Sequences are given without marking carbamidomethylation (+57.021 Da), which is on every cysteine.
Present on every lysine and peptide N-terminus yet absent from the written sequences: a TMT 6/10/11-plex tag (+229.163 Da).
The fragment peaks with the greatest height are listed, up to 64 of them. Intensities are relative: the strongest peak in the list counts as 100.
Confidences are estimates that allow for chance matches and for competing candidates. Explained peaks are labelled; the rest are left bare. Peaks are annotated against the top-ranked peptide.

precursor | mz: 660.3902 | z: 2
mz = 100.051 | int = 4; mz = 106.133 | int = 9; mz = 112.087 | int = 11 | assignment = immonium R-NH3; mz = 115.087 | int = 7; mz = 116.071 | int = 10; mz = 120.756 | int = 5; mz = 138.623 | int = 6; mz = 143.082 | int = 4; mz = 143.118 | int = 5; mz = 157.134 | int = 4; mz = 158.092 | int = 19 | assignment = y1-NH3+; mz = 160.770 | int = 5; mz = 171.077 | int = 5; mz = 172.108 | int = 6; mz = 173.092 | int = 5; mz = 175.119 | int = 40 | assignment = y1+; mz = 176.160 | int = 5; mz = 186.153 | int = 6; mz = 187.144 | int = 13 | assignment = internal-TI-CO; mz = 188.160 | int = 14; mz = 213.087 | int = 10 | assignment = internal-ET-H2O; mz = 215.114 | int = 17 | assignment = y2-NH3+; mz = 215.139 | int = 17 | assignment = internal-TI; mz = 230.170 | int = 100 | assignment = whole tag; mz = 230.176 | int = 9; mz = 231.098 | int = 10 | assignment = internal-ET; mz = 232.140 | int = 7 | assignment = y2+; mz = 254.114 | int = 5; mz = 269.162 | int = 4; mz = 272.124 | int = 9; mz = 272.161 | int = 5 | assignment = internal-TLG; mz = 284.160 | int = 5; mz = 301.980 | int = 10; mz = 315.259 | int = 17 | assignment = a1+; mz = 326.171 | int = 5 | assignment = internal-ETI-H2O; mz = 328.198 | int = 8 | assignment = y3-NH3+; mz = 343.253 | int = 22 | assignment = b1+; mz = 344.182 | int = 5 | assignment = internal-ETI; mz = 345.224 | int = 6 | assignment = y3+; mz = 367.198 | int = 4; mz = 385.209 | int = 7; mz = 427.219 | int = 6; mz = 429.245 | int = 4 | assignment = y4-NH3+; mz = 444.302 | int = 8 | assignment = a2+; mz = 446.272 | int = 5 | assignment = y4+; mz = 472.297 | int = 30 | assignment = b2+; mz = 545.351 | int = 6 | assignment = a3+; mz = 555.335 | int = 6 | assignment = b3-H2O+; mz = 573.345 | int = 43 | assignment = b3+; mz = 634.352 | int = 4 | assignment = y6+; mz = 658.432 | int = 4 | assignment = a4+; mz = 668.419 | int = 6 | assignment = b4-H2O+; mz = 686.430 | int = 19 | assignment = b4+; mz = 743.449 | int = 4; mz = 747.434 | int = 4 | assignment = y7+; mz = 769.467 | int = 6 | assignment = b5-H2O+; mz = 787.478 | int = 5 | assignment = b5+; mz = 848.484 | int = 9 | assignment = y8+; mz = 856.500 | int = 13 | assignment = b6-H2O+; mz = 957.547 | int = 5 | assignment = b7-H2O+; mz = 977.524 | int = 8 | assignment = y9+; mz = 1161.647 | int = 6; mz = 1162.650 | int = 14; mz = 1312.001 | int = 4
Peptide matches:
1. IETITSTLGR (prob. 99%)
Molecular formula: C54[13C]4H103N14[15N]O19
Mass error: -0.1 ppm
Cleavages seen: 9 of 9
Species: Drosophila melanogaster
Order taken from the database: none

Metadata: Species sampled: Drosophila melanogaster. Sample conditions: material: whole embryos; time: 3-5 h after egg laying (post-MZT); extract: iPOND streptavidin pull-down of EdU-labelled nascent chromatin; multiplexed conditions: EdU pulse and thymidine chase replicates. Proteins were subjected to digestion with trypsin. Note that fragmentation was by HCD.